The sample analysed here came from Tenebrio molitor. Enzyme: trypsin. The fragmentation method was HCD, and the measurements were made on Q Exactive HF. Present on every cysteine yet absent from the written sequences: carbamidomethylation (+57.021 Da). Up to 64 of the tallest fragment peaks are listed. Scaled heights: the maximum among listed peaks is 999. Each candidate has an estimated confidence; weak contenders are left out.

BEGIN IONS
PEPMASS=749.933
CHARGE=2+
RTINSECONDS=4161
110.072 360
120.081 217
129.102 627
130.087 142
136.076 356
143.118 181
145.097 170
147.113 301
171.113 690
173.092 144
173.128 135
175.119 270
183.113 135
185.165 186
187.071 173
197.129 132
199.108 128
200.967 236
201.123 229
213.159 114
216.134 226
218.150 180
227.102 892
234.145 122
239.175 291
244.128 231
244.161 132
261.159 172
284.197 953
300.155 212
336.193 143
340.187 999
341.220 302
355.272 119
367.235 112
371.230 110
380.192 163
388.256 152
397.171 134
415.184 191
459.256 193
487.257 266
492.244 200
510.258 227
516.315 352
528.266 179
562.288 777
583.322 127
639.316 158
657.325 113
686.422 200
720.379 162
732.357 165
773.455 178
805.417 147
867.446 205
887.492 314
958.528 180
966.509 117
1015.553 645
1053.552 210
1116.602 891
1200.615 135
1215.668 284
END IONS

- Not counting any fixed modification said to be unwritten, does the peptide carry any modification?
  Nope.

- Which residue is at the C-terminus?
  K = lysine.

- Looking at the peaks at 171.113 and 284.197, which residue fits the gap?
  Peak-to-peak difference 113.084; matches leucine or isoleucine (L/I), residue mass 113.084.

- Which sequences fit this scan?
  VAIVTGANSGIGAAVAK (0.99)

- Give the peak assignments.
  129.102 [y1-H2O] | 130.087 [y1-NH3] | 143.118 [a2] | 147.113 [y1] | 171.113 [b2] | 201.123 [y2-NH3] | 218.150 [y2] | 284.197 [b3] | 371.230 [y4-NH3] | 388.256 [y4] | 516.315 [y6] | 686.422 [y8] | 773.455 [y9] | 887.492 [y10] | 958.528 [y11] | 1015.553 [y12] | 1116.602 [y13] | 1215.668 [y14]
Probably mixed in: GEIFSVFHGEHLK (2+, m/z 750.39): 187.071 [b2] | 300.155 [b3] | 583.322 [y5] | 720.379 [y6] | 867.446 [y7] | 966.509 [y8] | 1053.552 [y9] | 1200.615 [y10]